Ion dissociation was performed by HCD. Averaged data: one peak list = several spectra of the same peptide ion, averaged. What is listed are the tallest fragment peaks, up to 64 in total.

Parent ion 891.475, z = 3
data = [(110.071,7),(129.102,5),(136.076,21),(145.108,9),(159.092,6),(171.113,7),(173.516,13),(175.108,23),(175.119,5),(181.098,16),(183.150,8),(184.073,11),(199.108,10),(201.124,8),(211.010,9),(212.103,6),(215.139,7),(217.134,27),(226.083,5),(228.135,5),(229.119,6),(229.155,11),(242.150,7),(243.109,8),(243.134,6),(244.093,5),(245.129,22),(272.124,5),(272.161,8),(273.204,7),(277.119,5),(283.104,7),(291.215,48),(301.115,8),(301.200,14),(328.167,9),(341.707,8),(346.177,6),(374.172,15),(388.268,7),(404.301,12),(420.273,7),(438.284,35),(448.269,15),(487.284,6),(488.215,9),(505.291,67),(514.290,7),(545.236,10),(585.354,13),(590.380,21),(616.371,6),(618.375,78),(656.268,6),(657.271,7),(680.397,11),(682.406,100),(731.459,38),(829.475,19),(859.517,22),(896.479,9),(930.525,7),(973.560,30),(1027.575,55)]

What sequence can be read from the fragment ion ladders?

Precursor neutral mass is 2671.403 Da (m/z 891.475, charge state 3+).

y ladder from the C-terminus, baseline water + proton = 19.018:
y1 291.215: +272.197 = K(+144.10)
y2 438.284: +147.069 = F
y3 585.354: +147.070 = F
y4 682.406: +97.052 = P
y5 829.475: +147.069 = F
y6 930.525: +101.050 = T
y7 1027.575: +97.050 = P
Gap from the last y ion to MH+: 1644.84 = a gap of unknown composition

b ladder from the N-terminus, baseline proton = 1.007:
b? 301.200: +300.193 = a gap (could be R, or G + V, after taking off the terminal +144.10, in either order)
b? 448.269: +147.069 = F
b? 505.291: +57.022 = G
b? 618.375: +113.084 = L/I
b? 731.459: +113.084 = L/I
b? 859.517: +128.058 = Q
b? 973.560: +114.043 = N

Across the two ladders, b 973.560 to the complement of y 1027.575: 672.28 = a gap of unknown composition

That gives [300.193]FGLLQN[672.28]PTFPFFK[+144.1021]; these steps do not settle the rest. Read L as L or I.

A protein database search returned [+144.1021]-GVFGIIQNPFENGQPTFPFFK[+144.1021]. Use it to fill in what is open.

[+144.1021]-GV accounts for the 300.193 gap (calc. 300.192).
PFENGQ accounts for the 672.28 gap (calc. 672.287).
Calculated mass 2671.404 Da; observed 2671.403 Da.

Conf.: 99%
Explained peaks:
- y4+, 682.406
- b5+, 618.375
- b4+, 505.291
- y7+, 1027.575
- y1+, 291.215
- b6+, 731.459
- y2+, 438.284
- b8+, 973.560
- int. PF-CO, 217.134
- b7+, 859.517
- int. PF, 245.129
- a5+, 590.380
- y5+, 829.475
- int. PT-H2O, 181.098
- b3+, 448.269
- int. PFE, 374.172
- b2+, 301.200
- y3+, 585.354
- int. PFENG, 545.236
- int. PT, 199.108
- int. PTF-H2O, 328.167
- int. NPFE, 488.215
- tag ion, 145.108
- int. QN, 243.109
- y4++, 341.707
- int. ENG, 301.115
- a2+, 273.204
- y7++, 514.290
- int. ENG-H2O, 283.104
- int. IQ, 242.150
- int. GI, 171.113
- y6+, 930.525
- a3+, 420.273
- int. PTF, 346.177
- b4-H2O+, 487.284
- int. NP, 212.103
- int. EN, 244.093
- int. EN-H2O, 226.083
- int. FE, 277.119